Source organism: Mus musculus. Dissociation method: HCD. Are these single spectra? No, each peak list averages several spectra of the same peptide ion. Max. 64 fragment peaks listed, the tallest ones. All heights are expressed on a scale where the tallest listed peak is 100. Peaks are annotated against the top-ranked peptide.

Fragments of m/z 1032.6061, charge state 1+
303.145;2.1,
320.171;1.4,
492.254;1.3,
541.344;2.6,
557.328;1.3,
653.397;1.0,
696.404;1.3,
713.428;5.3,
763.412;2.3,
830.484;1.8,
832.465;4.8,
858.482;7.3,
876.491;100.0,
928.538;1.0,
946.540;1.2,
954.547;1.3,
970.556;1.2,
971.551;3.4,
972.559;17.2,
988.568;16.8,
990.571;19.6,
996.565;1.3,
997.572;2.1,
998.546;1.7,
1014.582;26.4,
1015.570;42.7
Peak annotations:
557.33,y5
713.43,y6
876.49,y7
320.17,b2
858.48,b7
696.40,y6-NH3
830.48,a7
1014.58,precursor-H2O
1015.57,precursor-NH3
Possible sequences:
#1 RYRPIATR, probability 0.98
Modifications: none; Elemental formula: C45H77N17O11; Explained intensity: 70%; Bonds covered: 4 of 7; Protein: Zinc finger FYVE domain-containing protein 26 (Zfyve26, Q5DU37); Protein's organism: Mus musculus; Order not shown by the fragments: P4-T7